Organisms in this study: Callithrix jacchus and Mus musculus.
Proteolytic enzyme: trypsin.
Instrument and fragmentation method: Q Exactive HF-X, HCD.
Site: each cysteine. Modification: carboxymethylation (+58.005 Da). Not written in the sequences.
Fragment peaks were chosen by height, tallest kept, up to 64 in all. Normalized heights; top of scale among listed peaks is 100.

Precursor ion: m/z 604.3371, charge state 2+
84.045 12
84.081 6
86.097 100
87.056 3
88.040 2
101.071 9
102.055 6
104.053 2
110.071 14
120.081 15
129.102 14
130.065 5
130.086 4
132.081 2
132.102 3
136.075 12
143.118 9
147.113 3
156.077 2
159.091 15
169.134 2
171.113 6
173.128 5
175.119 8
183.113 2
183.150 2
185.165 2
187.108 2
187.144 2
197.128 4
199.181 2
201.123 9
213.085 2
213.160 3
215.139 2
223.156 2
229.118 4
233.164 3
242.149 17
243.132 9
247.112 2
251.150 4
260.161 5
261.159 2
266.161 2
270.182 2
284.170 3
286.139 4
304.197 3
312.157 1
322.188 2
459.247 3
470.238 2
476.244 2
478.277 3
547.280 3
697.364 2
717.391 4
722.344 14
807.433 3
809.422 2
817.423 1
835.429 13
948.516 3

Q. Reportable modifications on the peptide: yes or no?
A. No modifications to list.

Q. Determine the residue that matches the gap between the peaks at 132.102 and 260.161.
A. It works out to 128.059, which fits glutamine (Q) (residue mass 128.059).

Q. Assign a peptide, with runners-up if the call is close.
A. HLAGVEDLLQL (very high, 99%)

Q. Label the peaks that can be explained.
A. 84.045 (immonium E-18) | 86.097 (immonium L/I) | 88.040 (immonium D) | 101.071 (immonium Q) | 102.055 (immonium E) | 110.071 (immonium H) | 132.102 (y1) | 201.123 (int. VE-28) | 223.156 (a2) | 229.118 (int. VE) | 242.149 (y2-18) | 243.132 (y2-17) | 251.150 (b2) | 260.161 (y2) | 286.139 (int. GVE) | 322.188 (b3) | 478.277 (b5) | 722.344 (b7) | 807.433 (a8) | 817.423 (b8-18) | 835.429 (b8) | 948.516 (b9)

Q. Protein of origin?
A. Spectrin beta chain (SPTBN2, A0A8I3WMR6, Callithrix jacchus), residues 569 to 579 (not unique: other genes encoding it, 1).

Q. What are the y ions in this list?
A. y1 and y2.